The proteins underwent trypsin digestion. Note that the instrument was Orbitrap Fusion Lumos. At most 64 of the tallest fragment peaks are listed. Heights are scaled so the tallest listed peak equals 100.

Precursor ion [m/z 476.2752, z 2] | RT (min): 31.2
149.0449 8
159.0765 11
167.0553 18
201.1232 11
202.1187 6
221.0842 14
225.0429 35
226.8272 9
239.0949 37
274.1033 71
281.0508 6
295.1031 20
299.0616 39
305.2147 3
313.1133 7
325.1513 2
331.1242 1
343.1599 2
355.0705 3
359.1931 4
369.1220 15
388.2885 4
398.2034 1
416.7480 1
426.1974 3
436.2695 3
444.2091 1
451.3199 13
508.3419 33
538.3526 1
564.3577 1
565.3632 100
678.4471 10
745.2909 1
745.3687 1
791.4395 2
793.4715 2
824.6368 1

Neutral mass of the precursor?
Take the m/z, subtract 1.00728, multiply what remains by 2, and you get 950.536 Da.

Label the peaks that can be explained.
b2 (159.0765) | b3 (274.1033) | tag ion (305.2147) | GDLG internal (343.1599) | y6-H2O++ (416.7480) | b5-H2O (426.1974) | b5 (444.2091) | y1 (451.3199) | y2 (508.3419) | y3 (565.3632) | y4 (678.4471) | y5 (793.4715)

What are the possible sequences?
TGDLGGK[TMTpro], near certain

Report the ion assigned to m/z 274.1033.
m/z 274.1033 represents b3, namely the first 3 residues (TGD), charge 1+.

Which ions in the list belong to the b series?
b2, b3 and b5.

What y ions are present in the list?
y1, y2, y3, y4 and y5.